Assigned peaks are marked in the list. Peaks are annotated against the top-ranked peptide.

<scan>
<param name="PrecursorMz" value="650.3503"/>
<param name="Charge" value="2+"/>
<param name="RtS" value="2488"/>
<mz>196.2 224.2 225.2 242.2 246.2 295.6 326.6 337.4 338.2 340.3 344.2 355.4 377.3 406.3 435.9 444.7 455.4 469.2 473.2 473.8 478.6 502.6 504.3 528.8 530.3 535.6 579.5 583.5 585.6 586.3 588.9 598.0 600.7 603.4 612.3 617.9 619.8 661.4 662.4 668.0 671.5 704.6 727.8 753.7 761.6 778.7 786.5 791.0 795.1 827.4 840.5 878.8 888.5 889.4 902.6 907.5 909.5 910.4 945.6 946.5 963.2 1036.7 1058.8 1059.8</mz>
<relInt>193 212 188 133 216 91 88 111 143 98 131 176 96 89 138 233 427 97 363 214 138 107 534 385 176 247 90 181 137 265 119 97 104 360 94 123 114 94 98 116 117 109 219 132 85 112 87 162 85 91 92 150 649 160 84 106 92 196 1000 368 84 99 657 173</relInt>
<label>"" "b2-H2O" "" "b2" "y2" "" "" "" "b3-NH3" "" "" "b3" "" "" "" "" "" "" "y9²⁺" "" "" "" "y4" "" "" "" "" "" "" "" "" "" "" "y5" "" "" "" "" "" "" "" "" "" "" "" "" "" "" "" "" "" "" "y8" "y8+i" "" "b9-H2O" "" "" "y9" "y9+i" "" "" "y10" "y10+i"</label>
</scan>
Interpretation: QLIGPSTVEEAR, very strong, 99%
Modified residues: none | Formula: C55H94N16O20 | Calculated mass: 1298.6830 Da | Share of listed intensity explained: 43% | Observed mass: 1298.686 Da | Order not fixed by the main ion series: Q1-L2, P5-T7, A11-R12

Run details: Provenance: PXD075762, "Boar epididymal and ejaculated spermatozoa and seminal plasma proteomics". Material from Sus scrofa domesticus was analysed. Experimental condition: strain: Pietrain; material: epididymal spermatozoa; health: mature fertile; fraction: gel band 17; extract: SDS extraction, SDS-PAGE in-gel tryptic digest. The enzyme used for digestion was trypsin. Acquisition: CID on LTQ Orbitrap Velos. Fragment tolerance: 0.5 m/z.